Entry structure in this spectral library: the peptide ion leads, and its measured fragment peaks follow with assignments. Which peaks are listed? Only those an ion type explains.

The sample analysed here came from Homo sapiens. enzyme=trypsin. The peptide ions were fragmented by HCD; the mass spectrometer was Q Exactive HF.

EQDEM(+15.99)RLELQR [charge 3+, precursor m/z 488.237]
Peak: 175.119 / 940 [y1]
Peak: 240.098 / 1000 [b2-H2O]
Peak: 286.152 / 211 [y2-NH3]
Peak: 303.177 / 267 [y2]
Peak: 416.262 / 622 [y3]
Peak: 545.304 / 547 [y4]
Peak: 571.302 / 930 [y9-CH4SO^2]
Peak: 603.301 / 210 [y9^2]
Peak: 658.389 / 395 [y5]
Conf.: secure

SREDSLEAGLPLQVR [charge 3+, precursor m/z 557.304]
Peak: 175.119 / 165 [y1]
Peak: 336.154 / 99 [b6-NH3^2]
Peak: 339.202 / 83 [internal PLQ]
Peak: 402.246 / 97 [y3]
Peak: 515.330 / 117 [y4]
Peak: 575.242 / 109 [b5]
Peak: 612.383 / 1000 [y5]
Peak: 688.325 / 112 [b6]
Peak: 782.486 / 108 [y7]
Peak: 817.369 / 150 [b7]
Peak: 853.523 / 87 [y8]
Peak: 917.430 / 94 [a9]
Peak: 945.425 / 485 [b9]
Conf.: secure

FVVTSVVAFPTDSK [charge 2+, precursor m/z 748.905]
Peak: 120.081 / 1000 [F immonium]
Peak: 129.103 / 135 [y1-H2O]
Peak: 201.123 / 203 [internal VT]
Peak: 219.149 / 978 [a2]
Peak: 234.145 / 159 [y2]
Peak: 247.144 / 983 [b2]
Peak: 314.134 / 146 [internal PTD]
Peak: 316.166 / 120 [internal AFP]
Peak: 346.212 / 157 [b3]
Peak: 349.171 / 126 [y3]
Peak: 516.282 / 116 [b5-H2O]
Peak: 529.260 / 138 [y5-H2O]
Peak: 547.272 / 984 [y5]
Peak: 694.339 / 317 [y6]
Peak: 765.373 / 308 [y7]
Peak: 864.445 / 412 [y8]
Peak: 963.513 / 184 [y9]
Peak: 1050.555 / 123 [y10]
Peak: 1151.594 / 357 [y11]
Conf.: secure

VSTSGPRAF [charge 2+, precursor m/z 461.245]
Peak: 120.081 / 171 [F immonium]
Peak: 159.113 / 490 [a2]
Peak: 161.092 / 130 [internal ST-CO]
Peak: 166.086 / 92 [y1]
Peak: 169.097 / 112 [b2-H2O]
Peak: 171.076 / 173 [internal ST-H2O]
Peak: 187.108 / 279 [b2]
Peak: 189.087 / 118 [internal ST]
Peak: 270.145 / 97 [b3-H2O]
Peak: 398.214 / 45 [internal SGPR]
Peak: 473.251 / 59 [y4-NH3]
Peak: 490.277 / 412 [y4]
Peak: 530.272 / 56 [y5-NH3]
Peak: 547.299 / 679 [y5]
Peak: 634.331 / 908 [y6]
Peak: 735.378 / 859 [y7]
Peak: 804.399 / 88 [y8-H2O]
Peak: 822.410 / 1000 [y8]
Conf.: secure

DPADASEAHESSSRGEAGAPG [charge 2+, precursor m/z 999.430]
Peak: 173.092 / 1000 [y2]
Peak: 185.092 / 200 [a2]
Peak: 213.087 / 193 [b2]
Peak: 244.129 / 97 [y3]
Peak: 266.115 / 84 [b3-H2O]
Peak: 284.124 / 374 [b3]
Peak: 355.162 / 170 [internal PADA]
Peak: 399.151 / 438 [b4]
Peak: 442.193 / 115 [a5]
Peak: 470.189 / 399 [b5]
Peak: 539.209 / 126 [b6-H2O]
Peak: 557.219 / 139 [b6]
Peak: 571.235 / 80 [internal PADASE]
Peak: 668.254 / 196 [b7-H2O]
Peak: 686.263 / 117 [b7]
Peak: 757.298 / 265 [b8]
Peak: 800.352 / 107 [y17^2]
Peak: 801.388 / 84 [y9]
Peak: 888.418 / 110 [y10]
Peak: 894.361 / 169 [b9]
Peak: 913.382 / 272 [b19^2]
Peak: 941.912 / 301 [y20^2]
Peak: 975.449 / 545 [y11]
Peak: 1023.399 / 147 [b10]
Peak: 1104.491 / 512 [y12]
Peak: 1241.551 / 731 [y13]
Peak: 1312.588 / 473 [y14]
Peak: 1528.662 / 278 [y16]
Peak: 1599.706 / 95 [y17]
Peak: 1714.729 / 98 [y18]
Peak: 1825.756 / 111 [b19]
Conf.: secure